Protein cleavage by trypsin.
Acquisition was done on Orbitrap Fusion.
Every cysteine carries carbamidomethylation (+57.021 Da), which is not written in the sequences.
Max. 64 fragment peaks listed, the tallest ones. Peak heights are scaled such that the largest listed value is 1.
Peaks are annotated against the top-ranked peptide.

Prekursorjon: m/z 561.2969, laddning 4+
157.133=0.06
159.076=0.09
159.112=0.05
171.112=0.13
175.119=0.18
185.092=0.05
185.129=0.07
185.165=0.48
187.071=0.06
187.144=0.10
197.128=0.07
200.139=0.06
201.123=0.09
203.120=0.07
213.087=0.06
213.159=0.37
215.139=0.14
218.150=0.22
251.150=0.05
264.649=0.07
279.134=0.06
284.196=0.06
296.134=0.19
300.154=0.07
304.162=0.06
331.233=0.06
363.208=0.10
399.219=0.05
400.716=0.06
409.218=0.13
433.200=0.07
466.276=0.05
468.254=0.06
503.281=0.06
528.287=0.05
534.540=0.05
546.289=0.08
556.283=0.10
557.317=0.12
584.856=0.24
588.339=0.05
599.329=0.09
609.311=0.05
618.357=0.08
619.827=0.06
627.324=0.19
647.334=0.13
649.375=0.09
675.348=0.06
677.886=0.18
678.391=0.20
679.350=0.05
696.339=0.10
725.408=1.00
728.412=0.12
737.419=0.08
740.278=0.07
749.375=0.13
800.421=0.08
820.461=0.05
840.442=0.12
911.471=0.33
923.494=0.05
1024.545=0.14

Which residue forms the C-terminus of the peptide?
K (lysine).

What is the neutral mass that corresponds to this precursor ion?
Computed: 2241.158 Da. Method: (m/z − 1.00728) × 4.

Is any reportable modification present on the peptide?
No reportable modification.

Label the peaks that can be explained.
159.08 -> b2, 200.14 -> y2-H2O, 201.12 -> y2-NH3, 218.15 -> y2, 296.13 -> b3, 331.23 -> y3, 409.22 -> b4, 468.25 -> int. VRPD, 556.28 -> b5, 584.86 -> y11²⁺, 599.33 -> a6, 609.31 -> b6-H2O, 627.32 -> b6, 649.38 -> y12²⁺, 677.89 -> y13²⁺, 678.39 -> y13²⁺+i, 728.41 -> y14²⁺

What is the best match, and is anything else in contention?
TGHLFACTGEGVRPDIVTIAK (prob. 99%)

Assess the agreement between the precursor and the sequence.
The error is +0.4 ppm relative to the theoretical m/z of 561.2967.

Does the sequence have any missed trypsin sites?
Zero.